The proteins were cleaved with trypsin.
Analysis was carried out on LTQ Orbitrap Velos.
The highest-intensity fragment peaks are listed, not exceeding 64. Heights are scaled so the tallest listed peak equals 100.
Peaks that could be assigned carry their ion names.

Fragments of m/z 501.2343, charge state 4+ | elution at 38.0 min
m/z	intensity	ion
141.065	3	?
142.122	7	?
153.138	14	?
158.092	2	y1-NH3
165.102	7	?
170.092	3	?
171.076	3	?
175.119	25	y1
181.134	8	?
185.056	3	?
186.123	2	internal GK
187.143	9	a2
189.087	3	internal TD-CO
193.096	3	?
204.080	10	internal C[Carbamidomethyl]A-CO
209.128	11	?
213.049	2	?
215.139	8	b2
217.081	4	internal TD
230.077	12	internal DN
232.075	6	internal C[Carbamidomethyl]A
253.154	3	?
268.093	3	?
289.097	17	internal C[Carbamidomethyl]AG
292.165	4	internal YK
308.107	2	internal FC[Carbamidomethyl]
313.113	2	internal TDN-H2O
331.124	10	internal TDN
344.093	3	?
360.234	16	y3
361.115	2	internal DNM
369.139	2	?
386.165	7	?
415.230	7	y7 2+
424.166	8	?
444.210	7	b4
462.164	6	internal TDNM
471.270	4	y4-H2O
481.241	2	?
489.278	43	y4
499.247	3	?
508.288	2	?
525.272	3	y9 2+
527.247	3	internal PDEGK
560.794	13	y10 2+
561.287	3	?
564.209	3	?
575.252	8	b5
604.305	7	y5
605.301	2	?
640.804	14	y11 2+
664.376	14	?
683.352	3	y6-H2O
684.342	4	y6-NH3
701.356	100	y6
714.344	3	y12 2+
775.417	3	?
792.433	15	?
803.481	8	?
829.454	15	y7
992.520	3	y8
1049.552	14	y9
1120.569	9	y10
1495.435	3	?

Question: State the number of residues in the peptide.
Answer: 17 residues.

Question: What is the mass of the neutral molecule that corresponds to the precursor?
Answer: Neutral mass: 2000.908 Da; formula: (m/z − 1.00728) × 4.

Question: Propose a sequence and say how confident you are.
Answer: ITDNMFC[Carbamidomethyl]AGYKPDEGKR
Match confidence: very strong
Other possibilities: none found